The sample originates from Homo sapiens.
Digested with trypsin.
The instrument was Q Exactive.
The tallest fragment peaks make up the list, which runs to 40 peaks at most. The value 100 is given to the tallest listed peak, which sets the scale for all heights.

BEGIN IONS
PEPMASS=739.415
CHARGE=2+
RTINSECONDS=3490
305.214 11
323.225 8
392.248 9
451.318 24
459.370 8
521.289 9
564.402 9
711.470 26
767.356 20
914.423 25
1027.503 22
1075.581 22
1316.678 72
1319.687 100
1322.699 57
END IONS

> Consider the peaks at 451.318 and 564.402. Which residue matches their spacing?
The residue matching the gap of 113.084 is leucine or isoleucine (L/I), residue mass 113.084.

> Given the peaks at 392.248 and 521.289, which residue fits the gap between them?
With a residue mass of 129.043, glutamate (E) matches the gap of 129.041.

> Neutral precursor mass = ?
Subtract 1.00728 from the m/z and multiply the result by 2: 1476.815 Da.

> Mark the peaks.
- 711.470: y3
- 914.423: b5
- 451.318: y1
- 1027.503: b6
- 767.356: b4
- 305.214: tag ion
- 564.402: y2
- 521.289: b2
- 392.248: b1

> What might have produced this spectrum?
1. (+304.21)-SEMDFLK(+304.21), 99%

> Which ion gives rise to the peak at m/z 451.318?
For m/z 451.318, the assignment is y1: the last residue (K), charge 1+.

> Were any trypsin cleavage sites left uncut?
There are none.

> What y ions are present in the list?
y1, y2 and y3.

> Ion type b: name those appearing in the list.
b1, b2, b4, b5 and b6.